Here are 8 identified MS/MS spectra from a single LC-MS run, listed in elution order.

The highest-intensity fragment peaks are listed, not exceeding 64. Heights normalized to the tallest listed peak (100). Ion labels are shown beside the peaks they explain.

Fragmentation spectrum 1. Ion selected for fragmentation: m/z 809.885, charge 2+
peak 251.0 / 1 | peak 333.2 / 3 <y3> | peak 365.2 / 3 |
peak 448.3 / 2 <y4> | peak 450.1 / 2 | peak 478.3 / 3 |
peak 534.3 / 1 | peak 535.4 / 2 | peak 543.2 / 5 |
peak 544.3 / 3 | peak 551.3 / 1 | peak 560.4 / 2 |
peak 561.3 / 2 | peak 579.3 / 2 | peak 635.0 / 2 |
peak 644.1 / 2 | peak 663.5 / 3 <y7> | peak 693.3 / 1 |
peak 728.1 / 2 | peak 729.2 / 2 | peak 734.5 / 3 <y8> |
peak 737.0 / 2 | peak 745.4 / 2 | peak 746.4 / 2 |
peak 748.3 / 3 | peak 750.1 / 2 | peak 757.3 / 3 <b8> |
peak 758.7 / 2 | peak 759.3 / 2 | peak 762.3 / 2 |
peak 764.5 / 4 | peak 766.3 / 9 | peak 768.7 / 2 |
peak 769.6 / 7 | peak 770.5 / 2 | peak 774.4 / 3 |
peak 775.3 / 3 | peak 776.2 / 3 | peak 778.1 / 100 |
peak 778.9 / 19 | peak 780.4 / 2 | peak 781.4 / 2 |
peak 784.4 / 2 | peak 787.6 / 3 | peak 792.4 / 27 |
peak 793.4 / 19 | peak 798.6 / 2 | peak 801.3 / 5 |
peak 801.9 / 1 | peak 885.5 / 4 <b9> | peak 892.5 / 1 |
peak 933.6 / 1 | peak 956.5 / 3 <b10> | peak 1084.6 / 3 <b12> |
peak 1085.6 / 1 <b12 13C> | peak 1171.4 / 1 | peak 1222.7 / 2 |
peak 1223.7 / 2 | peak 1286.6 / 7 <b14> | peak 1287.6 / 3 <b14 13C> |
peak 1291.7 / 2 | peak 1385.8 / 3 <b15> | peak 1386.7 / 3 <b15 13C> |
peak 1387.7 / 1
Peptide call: GGGRPNM[Oxidation]AQAGASDVSK (confidence 99%)
Modifications: oxidation on M7 | Explained intensity: 13%

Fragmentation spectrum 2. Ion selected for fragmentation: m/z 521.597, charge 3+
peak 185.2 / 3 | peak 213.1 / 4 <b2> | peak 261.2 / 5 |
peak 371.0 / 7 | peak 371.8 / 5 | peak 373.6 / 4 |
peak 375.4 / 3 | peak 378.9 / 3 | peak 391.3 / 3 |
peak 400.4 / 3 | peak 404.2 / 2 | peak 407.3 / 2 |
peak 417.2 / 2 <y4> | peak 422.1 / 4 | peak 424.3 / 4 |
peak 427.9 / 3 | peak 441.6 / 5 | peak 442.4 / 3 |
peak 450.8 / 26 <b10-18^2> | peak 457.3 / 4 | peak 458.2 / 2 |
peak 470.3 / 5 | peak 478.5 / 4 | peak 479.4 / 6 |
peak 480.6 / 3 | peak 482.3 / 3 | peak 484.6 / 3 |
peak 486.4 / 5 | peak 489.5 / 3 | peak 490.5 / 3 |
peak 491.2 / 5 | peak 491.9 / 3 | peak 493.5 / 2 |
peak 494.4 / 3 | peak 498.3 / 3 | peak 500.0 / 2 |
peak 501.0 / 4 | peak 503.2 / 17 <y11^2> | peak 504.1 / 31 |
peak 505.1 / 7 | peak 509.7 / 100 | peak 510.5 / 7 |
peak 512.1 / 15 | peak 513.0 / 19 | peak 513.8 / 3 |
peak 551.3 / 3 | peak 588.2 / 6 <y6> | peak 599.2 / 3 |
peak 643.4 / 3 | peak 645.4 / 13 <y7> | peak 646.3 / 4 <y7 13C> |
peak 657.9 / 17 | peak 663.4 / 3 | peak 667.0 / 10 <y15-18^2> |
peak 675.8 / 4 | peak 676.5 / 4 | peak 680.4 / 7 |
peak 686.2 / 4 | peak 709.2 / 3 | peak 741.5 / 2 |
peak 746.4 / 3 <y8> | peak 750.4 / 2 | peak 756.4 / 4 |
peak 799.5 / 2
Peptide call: VINSSGASTTGGNNVGK (confidence 90%)
Modifications: none | Explained intensity: 19%

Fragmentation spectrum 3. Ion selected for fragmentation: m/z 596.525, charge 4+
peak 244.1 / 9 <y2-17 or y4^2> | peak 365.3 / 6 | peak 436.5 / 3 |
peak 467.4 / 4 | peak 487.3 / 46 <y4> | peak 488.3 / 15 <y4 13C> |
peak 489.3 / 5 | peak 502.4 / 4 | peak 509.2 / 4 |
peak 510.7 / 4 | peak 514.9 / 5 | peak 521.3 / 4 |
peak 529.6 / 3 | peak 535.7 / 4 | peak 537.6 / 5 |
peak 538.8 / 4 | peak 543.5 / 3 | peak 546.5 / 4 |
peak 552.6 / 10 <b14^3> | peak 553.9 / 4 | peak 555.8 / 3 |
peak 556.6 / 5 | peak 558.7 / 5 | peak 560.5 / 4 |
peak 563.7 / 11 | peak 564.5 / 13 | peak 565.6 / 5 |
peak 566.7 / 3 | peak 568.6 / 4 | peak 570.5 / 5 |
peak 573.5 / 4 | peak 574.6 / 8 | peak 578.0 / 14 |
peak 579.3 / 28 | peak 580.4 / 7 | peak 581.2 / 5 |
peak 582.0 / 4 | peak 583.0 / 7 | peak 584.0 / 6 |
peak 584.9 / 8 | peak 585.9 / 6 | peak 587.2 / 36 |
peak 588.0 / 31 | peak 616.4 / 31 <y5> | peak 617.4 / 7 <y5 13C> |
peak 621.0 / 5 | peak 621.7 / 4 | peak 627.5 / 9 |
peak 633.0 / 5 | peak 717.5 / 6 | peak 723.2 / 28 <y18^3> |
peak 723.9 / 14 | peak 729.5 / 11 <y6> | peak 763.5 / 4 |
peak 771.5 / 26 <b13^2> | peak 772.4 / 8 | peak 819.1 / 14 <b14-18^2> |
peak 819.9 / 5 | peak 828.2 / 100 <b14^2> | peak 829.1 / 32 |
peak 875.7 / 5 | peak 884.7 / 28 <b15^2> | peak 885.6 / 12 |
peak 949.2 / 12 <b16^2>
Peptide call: DTTDKEYDSNKEDIIEPENK (confidence 90%)
Modifications: none | Explained intensity: 46%

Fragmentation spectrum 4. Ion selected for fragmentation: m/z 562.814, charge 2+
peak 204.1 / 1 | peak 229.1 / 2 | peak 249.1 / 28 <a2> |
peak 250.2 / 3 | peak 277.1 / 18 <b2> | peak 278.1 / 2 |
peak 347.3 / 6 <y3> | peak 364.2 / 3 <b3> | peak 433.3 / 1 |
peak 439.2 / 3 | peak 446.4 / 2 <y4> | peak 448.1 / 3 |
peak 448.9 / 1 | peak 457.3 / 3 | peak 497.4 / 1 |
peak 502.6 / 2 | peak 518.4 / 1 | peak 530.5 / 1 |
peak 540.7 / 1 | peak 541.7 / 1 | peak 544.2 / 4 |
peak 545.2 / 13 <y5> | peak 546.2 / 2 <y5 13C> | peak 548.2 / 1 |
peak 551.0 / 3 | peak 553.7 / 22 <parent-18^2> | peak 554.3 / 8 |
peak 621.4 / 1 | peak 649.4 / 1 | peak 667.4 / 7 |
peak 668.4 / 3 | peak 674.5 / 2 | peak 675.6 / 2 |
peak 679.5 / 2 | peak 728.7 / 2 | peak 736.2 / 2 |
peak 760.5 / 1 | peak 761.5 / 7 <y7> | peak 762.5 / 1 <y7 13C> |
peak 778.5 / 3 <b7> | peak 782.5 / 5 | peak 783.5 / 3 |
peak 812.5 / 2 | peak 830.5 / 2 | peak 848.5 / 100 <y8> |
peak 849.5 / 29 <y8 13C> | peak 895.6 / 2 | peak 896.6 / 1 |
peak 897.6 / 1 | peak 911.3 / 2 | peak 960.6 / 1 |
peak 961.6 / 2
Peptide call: YISSEVVSIK (confidence 99%)
Modifications: none | Explained intensity: 72%

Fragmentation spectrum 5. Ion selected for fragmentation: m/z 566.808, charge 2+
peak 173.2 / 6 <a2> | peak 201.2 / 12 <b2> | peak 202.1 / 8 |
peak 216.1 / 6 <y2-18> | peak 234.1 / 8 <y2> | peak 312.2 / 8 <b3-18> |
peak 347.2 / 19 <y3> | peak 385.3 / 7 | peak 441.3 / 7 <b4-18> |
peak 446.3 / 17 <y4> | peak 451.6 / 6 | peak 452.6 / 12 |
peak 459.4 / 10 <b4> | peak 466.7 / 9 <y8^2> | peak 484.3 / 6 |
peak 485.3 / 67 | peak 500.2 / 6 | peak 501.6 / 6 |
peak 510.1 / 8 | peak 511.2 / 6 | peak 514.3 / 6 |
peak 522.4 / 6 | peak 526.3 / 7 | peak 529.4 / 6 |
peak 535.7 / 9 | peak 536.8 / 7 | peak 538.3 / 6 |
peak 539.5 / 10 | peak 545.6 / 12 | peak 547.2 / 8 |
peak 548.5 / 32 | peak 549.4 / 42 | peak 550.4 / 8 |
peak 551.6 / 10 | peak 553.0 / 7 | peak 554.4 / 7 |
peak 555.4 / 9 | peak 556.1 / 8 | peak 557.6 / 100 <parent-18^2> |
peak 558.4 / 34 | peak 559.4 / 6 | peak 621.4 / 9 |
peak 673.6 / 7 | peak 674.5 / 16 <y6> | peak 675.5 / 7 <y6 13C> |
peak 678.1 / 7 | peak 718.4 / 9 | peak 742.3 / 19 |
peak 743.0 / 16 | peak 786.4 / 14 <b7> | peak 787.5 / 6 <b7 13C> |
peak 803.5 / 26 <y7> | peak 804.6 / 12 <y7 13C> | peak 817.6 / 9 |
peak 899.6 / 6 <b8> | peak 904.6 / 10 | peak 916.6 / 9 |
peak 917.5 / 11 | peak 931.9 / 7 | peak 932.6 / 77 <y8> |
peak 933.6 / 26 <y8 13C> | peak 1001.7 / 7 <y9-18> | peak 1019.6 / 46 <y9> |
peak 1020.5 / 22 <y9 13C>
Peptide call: ISEEDIVISK (confidence 99%)
Modifications: none | Explained intensity: 49%

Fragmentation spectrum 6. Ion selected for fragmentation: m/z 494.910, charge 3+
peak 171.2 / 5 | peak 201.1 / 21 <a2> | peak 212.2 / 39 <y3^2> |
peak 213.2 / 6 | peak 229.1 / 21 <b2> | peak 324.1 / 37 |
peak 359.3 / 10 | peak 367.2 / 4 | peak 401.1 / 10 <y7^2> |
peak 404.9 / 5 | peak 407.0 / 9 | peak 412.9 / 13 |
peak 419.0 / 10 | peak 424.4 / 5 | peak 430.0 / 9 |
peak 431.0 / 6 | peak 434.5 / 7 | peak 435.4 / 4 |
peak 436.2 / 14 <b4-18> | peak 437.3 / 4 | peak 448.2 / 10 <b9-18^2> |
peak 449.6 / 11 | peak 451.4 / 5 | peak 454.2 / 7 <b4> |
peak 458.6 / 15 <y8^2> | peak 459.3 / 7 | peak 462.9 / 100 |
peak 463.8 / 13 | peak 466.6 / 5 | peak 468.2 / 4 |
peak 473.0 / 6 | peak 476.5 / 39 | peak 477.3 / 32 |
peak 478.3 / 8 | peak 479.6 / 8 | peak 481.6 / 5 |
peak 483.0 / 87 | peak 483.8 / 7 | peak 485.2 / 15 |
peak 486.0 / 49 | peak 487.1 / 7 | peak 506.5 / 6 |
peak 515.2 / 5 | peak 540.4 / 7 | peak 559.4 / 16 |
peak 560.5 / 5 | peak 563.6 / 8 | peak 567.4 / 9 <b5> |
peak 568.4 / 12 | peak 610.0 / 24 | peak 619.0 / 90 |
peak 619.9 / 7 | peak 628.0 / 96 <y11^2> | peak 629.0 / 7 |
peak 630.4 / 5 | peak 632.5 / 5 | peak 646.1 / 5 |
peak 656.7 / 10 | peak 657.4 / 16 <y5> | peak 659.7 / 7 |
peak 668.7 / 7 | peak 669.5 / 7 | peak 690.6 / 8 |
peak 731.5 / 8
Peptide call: DLPQIDGSSM[Oxidation]YLK (confidence 98%)
Modifications: oxidation on M10 | Explained intensity: 25%

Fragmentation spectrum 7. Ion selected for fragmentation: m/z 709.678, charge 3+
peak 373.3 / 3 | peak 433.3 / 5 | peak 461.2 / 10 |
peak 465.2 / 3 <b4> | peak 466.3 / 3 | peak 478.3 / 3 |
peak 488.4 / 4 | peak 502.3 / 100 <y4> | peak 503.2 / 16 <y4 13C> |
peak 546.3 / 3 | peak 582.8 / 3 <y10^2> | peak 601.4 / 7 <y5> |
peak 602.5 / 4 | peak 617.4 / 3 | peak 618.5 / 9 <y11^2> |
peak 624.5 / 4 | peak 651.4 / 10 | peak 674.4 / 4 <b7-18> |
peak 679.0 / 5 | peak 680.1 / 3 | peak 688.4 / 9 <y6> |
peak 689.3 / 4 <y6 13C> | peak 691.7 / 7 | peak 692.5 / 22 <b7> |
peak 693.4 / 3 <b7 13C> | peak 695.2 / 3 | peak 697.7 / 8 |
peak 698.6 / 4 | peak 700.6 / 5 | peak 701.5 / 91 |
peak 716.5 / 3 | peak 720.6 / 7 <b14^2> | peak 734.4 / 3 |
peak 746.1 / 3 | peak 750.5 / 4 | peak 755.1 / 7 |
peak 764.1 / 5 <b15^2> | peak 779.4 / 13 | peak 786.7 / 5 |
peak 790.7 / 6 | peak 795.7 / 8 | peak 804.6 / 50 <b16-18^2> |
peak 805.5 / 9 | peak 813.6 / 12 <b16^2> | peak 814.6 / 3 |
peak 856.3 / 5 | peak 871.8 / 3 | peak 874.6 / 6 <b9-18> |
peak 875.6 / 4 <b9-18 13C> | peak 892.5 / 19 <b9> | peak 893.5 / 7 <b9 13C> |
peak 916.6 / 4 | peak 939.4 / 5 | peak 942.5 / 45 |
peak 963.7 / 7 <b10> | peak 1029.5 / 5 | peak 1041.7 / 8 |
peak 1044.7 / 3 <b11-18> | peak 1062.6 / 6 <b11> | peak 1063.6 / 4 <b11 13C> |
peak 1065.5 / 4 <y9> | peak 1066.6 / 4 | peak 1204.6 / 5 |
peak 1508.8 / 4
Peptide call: YSTLGGITVAVDDM[Oxidation]SVPEEK (confidence 90%)
Modifications: oxidation on M14 | Explained intensity: 49%

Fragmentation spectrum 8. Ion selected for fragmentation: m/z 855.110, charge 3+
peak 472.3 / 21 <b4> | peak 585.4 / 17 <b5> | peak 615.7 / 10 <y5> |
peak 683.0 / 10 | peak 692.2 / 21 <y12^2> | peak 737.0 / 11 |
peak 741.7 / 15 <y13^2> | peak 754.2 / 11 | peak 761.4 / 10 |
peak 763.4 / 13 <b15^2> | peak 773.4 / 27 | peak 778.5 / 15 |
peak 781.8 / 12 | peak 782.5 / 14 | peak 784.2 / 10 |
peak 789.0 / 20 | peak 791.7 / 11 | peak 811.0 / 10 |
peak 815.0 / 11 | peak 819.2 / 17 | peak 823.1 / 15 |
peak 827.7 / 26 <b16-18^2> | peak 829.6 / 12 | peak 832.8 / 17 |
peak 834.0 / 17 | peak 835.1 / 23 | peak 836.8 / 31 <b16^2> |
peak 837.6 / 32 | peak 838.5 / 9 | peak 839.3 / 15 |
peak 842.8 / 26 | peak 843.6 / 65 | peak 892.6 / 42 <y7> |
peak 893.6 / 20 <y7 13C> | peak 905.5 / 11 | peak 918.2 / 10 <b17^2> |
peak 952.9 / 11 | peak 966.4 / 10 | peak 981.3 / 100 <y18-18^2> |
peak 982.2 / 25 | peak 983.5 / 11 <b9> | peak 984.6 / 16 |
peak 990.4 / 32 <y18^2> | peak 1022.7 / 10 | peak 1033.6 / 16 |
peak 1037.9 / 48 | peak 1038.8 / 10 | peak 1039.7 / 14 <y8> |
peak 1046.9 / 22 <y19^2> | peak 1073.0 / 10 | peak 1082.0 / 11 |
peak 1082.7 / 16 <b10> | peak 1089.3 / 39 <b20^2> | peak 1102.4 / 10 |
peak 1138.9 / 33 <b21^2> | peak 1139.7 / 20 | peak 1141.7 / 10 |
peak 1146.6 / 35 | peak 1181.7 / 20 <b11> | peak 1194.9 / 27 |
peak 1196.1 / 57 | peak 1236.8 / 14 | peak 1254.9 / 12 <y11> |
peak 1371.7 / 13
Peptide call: DLNEIGNNIVVQGGTFYNDLVLR (confidence 90%)
Modifications: none | Explained intensity: 40%

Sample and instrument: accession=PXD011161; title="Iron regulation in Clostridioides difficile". Taxon: Clostridioides difficile 050-P50-2011. The study examines how Clostridioides difficile adapts to iron limitation and what role the ferric uptake regulator Fur plays, using transcriptomics, proteomics and metabolomics. Wild type and a fur mutant were grown in minimal medium with low (0.2 µM) or high (15 µM) iron and harvested in exponential phase. Sample conditions: material: cells (cytoplasmic proteome); genotype: wild type; treatment: high iron; dose: 15 µM iron; time: exponential growth phase; medium: Clostridium difficile minimal medium (CDMM). Proteins were cut into peptides with trypsin. The measurements used LTQ Orbitrap Elite as the mass spectrometer and CID for fragmentation. Fragments were measured at unit resolution, so match them within 0.5 m/z.